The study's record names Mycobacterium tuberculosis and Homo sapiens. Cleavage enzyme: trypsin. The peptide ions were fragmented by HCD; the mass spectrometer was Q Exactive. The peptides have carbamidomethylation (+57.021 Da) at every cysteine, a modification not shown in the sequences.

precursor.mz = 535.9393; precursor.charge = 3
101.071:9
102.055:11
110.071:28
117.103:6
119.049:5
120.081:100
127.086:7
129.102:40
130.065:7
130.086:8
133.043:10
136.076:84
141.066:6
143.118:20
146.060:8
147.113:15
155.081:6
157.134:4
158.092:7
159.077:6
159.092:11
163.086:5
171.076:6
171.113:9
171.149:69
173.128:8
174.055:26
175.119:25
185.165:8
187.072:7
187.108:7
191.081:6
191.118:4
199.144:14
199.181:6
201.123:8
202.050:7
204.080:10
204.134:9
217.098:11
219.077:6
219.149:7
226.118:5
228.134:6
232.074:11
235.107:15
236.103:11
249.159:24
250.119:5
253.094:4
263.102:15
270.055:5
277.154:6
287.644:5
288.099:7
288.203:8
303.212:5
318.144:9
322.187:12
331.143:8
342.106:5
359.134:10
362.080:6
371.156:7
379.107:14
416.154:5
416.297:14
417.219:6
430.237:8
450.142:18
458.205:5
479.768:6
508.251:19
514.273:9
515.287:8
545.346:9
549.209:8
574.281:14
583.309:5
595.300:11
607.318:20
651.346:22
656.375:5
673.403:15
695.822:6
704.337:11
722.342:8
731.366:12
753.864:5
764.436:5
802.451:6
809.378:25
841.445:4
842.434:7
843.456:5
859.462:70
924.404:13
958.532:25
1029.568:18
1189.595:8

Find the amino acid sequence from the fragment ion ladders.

A neutral mass of 1604.796 Da follows from the precursor at m/z 535.9393 with charge 3+.

y fragments, read from the C-terminus, starting with one water and one proton (19.018):
y1 147.113: +128.095 = K
y2 303.212: +156.099 = R
y3 416.297: +113.085 = L/I
y4 545.346: +129.049 = E
y5 673.403: +128.057 = Q
y6 802.451: +129.048 = E
y7 859.462: +57.011 = G
y8 958.532: +99.070 = V
y9 1029.568: +71.036 = A
y10 1189.595: +160.027 = C(+57.02)
Step from the last y ion to MH+: 416.21 = an unresolved gap

b ions in order from the N-terminus, measured from a proton (1.007):
b2 199.144: +198.137 = tentatively V + V
b? 417.219: +218.075 = a gap, perhaps A + M(+15.99), or M + S

These steps get as far as [198.137][218.075]CAVGEQELRK, leaving the gaps open. L stands for leucine or isoleucine, which have the same mass.

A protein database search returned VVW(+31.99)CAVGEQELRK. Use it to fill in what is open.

198.137 = VV (calculated 198.137)
218.075 = W(+31.99) (calculated 218.069)
The whole peptide comes to 1604.798 Da, against 1604.796 measured.

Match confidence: fairly high, 90%
Fragment annotation: 101.071 [immonium Q], 102.055 [immonium E], 129.102 [y1-H2O], 130.086 [y1-NH3], 133.043 [immonium C(cam)], 147.113 [y1], 159.092 [immonium W], 171.149 [a2], 199.144 [b2], 228.134 [int AVG], 303.212 [y2], 331.143 [int CAV], 416.297 [y3], 417.219 [b3], 430.237 [y7(2+)], 450.142 [int W(+31.99)CA], 479.768 [y8(2+)], 515.287 [y9(2+)], 545.346 [y4], 549.209 [int VW(+31.99)CA], 595.300 [y10(2+)], 656.375 [y5-NH3], 673.403 [y5], 695.822 [y11-NH3(2+)], 704.337 [y11(2+)], 753.864 [y12(2+)], 802.451 [y6], 841.445 [y7-H2O], 842.434 [y7-NH3], 859.462 [y7], 958.532 [y8], 1029.568 [y9], 1189.595 [y10]